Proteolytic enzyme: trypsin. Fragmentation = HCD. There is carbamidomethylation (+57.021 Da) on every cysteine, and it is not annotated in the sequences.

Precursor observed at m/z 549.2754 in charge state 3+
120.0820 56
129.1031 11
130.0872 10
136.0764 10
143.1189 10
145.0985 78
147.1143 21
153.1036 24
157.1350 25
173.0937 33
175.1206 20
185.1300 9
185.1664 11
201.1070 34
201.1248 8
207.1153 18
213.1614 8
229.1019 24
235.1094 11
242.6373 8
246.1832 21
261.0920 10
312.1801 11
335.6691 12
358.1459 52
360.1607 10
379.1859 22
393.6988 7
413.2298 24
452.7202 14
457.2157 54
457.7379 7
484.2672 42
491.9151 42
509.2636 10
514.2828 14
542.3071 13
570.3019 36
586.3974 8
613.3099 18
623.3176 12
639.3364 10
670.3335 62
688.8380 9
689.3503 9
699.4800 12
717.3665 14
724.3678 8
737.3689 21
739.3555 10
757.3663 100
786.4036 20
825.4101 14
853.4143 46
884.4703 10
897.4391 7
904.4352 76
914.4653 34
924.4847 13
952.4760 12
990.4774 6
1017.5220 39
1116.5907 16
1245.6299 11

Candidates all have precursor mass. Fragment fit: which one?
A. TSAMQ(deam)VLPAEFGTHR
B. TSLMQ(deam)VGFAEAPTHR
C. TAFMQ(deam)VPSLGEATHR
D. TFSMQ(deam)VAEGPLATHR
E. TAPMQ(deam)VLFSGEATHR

E (TAPMQ(deam)VLFSGEATHR). Match counts for b and y ions: 5 for A, 4 for B, 11 for C, 6 for D and 21 for E.

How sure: almost certain
Annotated peaks: 120.0820: imm F, 145.0985: a2, 173.0937: b2, 175.1206: y1, 185.1664: internal-VL-28, 201.1070: internal-PM-28, 207.1153: y3(2+), 213.1614: internal-VL, 229.1019: internal-PM, 235.1094: internal-FS, 242.6373: y4(2+), 261.0920: internal-MQ(deam), 312.1801: y2, 335.6691: y6(2+), 358.1459: internal-PMQ(deam), 360.1607: internal-MQ(deam)V, 379.1859: y7(2+), 413.2298: y3, 452.7202: y8(2+), 457.2157: internal-PMQ(deam)V, 484.2672: y4, 491.9151: y13(3+), 509.2636: y9(2+), 570.3019: internal-PMQ(deam)VL, 613.3099: y5, 623.3176: y11(2+), 670.3335: y6, 688.8380: y12(2+), 717.3665: internal-PMQ(deam)VLF, 737.3689: y13(2+), 739.3555: y7-18, 757.3663: y7, 904.4352: y8, 1017.5220: y9, 1116.5907: y10, 1245.6299: y11